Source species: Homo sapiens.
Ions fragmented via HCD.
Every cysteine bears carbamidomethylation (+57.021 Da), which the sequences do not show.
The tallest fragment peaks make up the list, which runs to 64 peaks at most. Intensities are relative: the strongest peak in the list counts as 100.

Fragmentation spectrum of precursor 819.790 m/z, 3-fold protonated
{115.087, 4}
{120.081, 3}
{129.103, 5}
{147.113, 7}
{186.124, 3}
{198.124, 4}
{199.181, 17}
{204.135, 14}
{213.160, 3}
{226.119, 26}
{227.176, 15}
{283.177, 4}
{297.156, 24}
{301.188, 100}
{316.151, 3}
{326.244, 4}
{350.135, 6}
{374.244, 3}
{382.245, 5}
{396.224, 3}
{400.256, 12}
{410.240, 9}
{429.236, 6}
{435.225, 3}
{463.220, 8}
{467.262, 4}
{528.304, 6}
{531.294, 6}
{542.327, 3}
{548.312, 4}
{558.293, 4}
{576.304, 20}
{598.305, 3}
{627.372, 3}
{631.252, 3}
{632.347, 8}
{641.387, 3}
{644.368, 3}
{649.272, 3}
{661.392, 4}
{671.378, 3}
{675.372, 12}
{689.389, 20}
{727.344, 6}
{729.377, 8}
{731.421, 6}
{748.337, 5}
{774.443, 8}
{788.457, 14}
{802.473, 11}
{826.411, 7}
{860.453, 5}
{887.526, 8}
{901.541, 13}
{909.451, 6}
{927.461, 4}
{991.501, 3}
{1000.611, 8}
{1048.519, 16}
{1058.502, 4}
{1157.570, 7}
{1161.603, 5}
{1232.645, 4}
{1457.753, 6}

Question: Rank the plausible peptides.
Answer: IIFSDILVVPQALGMEVTMVPGK
ID confidence: confident

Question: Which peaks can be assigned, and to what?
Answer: 120.081 [imm. F]; 129.103 [y1-18]; 147.113 [y1]; 186.124 [y2-18]; 198.124 [internal-PQ-28]; 199.181 [a2]; 204.135 [y2]; 213.160 [internal-LV]; 226.119 [internal-PQ]; 227.176 [b2]; 283.177 [y3-18]; 297.156 [internal-PQA]; 301.188 [y3]; 316.151 [internal-SDI]; 326.244 [internal-ILV]; 350.135 [internal-FSD]; 374.244 [b3]; 382.245 [y4-18]; 396.224 [internal-VPQA]; 400.256 [y4]; 410.240 [internal-PQAL]; 429.236 [internal-SDIL]; 463.220 [internal-IFSD]; 467.262 [internal-PQALG]; 531.294 [y5]; 548.312 [a5]; 558.293 [b5-18]; 576.304 [b5]; 598.305 [internal-PQALGM]; 632.347 [y6]; 661.392 [a6]; 671.378 [b6-18]; 689.389 [b6]; 729.377 [y14^2+]; 731.421 [y7]; 802.473 [b7]; 860.453 [y8]; 901.541 [b8]; 991.501 [y9]; 1000.611 [b9]; 1048.519 [y10]; 1161.603 [y11]; 1232.645 [y12]; 1457.753 [y14]

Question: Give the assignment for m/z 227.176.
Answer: What appears at m/z 227.176 is b2, namely the first 2 residues (II), charge 1+.

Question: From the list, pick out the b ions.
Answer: b2, b3, b5, b6, b7, b8 and b9.